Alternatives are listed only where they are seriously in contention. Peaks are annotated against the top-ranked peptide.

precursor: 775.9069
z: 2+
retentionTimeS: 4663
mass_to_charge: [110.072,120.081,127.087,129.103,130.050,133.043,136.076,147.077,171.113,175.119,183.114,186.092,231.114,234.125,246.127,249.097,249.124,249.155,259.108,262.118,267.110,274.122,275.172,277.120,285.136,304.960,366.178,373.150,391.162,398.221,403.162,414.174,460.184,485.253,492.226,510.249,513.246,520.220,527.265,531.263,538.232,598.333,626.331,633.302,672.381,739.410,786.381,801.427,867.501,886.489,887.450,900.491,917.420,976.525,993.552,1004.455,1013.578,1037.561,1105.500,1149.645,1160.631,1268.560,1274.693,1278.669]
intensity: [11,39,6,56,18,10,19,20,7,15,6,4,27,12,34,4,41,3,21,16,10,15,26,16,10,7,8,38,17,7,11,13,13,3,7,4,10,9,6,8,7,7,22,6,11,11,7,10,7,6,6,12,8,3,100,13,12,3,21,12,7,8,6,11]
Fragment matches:
| m/z | ion |
|---|---|
| 147.077 | y1 +Q |
| 275.172 | y2 +K |
| 672.381 | y5 +HFL |
| 801.427 | y6 +E |
| 900.491 | y7 +V |
| 1013.578 | y8 +L |
| 1274.693 | y10 +NF |
| 277.120 | b2 +EF |
| 391.162 | b3 +N |
| 538.232 | b4 +F |
| 130.050 | y1-NH3 |
| 259.108 | b2-H2O |
| 373.150 | b3-H2O |
| 520.220 | b4-H2O |
| 633.302 | b5-H2O |
| 249.124 | a2 |
| 366.178 | internal VEH |
| 398.221 | internal HFL |
| 513.246 | internal VEHF |
| 527.265 | internal EHFL |
| 110.072 | Imm-H |
| 120.081 | Imm-F |
Peptide call: EFNFLVEHFLKQ
Conf.: confident, 99%
Calculated monoisotopic mass: 1549.7929 Da
Cleavages seen: 8 of 11
Protein match: AB hydrolase-1 domain-containing protein (DPMN_170270, A0A9D4IEF1)
Location: 296-307
Protein's organism: Dreissena polymorpha
Neutral mass: 1549.799 Da
Order not shown by the fragments: E1-F2, H8-L10
Another precursor seems to contribute: LGLYTSMFEYATR [z=2] - b2 171.113, y1 175.119, y6 786.381, y7 917.420, y8 1004.455, y9 1105.500, y10 1268.560

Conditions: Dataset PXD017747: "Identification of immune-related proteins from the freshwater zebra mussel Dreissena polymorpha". Material from Dreissena polymorpha was analysed. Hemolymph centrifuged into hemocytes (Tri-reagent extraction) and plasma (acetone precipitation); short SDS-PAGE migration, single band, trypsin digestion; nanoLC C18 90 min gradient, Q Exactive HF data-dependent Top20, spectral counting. Digestion: trypsin. Mass spectrometer: Q Exactive HF.